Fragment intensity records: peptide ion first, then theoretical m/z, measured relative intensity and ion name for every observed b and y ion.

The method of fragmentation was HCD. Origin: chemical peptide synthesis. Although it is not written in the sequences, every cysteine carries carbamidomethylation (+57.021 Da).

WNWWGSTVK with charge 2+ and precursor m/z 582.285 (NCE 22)
147.113 11 y1
246.181 4 y2
301.130 63 b2
347.229 6 y3
432.224 9 y7++
434.261 7 y4
487.209 20 b3
489.246 1 y8++
491.282 55 y5
673.288 4 b4
677.362 66 y6
730.310 1 b5
817.342 1 b6
863.441 100 y7
977.484 28 y8
1017.458 6 b8

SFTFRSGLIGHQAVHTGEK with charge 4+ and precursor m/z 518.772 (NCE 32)
147.113 33 y1
235.108 14 b2
276.155 6 y2
333.177 5 y3
434.225 14 y4
435.227 6 y8++
503.757 15 y9++
532.268 16 y10++
571.283 14 y5
579.645 13 y16+++
588.810 7 y11++
599.645 5 b17+++
613.327 100 y17+++
639.325 6 b5
642.659 7 b18+++
662.350 13 y18+++
670.352 11 y6
701.865 7 b13++
741.389 24 y7
783.378 5 b7
869.448 14 y8
870.452 8 b16++
896.462 6 b8
1063.528 6 y10

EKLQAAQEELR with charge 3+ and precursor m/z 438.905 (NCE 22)
175.119 8 y1
258.145 2 b2
273.648 3 y4++
285.666 4 b5++
288.203 14 y2
321.184 7 b6++
337.677 21 y5++
373.196 8 y6++
385.214 5 b7++
408.714 6 y7++
417.246 36 y3
449.735 1 b8++
472.743 1 y8++
499.287 5 b4
529.285 5 y9++
546.288 100 y4
570.325 14 b5
593.333 2 y10++
641.362 13 b6
674.347 71 y5
745.384 7 y6
769.420 4 b7
816.421 4 y7

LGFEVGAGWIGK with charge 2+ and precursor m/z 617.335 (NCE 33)
147.113 6 y1
171.113 12 b2
204.134 32 y2
317.218 30 y3
318.181 18 b3
394.227 1 y8++
447.224 18 b4
503.298 9 y4
532.282 1 y10++
546.292 2 b5
560.319 23 y5
603.314 1 b6
631.356 15 y6
674.351 1 b7
688.378 100 y7
731.372 1 b8
787.446 62 y8
916.489 32 y9
1030.536 1 b10
1063.557 7 y10
1120.579 24 y11

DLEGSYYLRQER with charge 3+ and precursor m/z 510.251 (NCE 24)
175.119 2 y1
229.118 15 b2
294.664 1 y4++
351.206 1 y5++
358.161 3 b3
432.738 2 y6++
514.270 2 y7++
557.786 4 y8++
586.296 53 y9++
650.818 100 y10++
707.360 1 y11++

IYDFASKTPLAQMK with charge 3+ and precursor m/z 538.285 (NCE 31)
136.075 60 Imm-Y
147.113 23 y1
277.155 20 b2
278.153 19 y2
344.197 19 y6++
392.182 12 b3
394.720 3 y7++
406.212 8 y3
458.768 3 y8++
477.249 18 y4
502.284 10 y9++
537.802 21 y10++
590.333 9 y5
610.287 2 b5
611.337 44 y11++
668.850 100 y12++
687.386 70 y6
697.319 1 b6
750.382 88 y13++
788.433 35 y7
825.414 1 b7
916.528 10 y8
926.462 3 b8
1003.560 17 y9
1023.515 1 b9
1074.598 7 y10
1221.666 1 y11

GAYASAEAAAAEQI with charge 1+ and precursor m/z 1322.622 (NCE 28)
260.160 12 y2
363.166 13 b4
521.235 20 b6
650.278 32 b7
673.352 10 y7
721.315 78 b8
792.352 100 b9
863.389 100 b10
934.427 58 b11
1063.469 20 b12

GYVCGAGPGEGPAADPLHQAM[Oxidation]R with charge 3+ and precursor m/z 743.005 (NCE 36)
175.119 24 y1
221.092 95 b2
320.160 28 b3
329.658 7 y5++
393.191 17 y3
434.727 24 y7++
521.250 27 y4
611.803 24 y11++
640.314 38 y12++
658.309 20 y5
781.873 34 y15++
810.383 28 y16++
868.446 100 y7
983.473 18 y8
1054.510 10 y9
1222.600 7 y11
1279.621 19 y12

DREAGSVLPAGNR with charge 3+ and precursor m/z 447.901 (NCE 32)
175.119 16 y1
257.640 33 y5++
272.135 2 b2
289.162 1 y2
314.182 1 y6++
346.183 10 y3
358.172 1 b7++
401.178 1 b3
417.220 24 y4
472.215 1 b4
514.273 100 y5
529.237 2 b5
616.269 26 b6
627.357 5 y6
715.337 50 b7
828.421 8 b8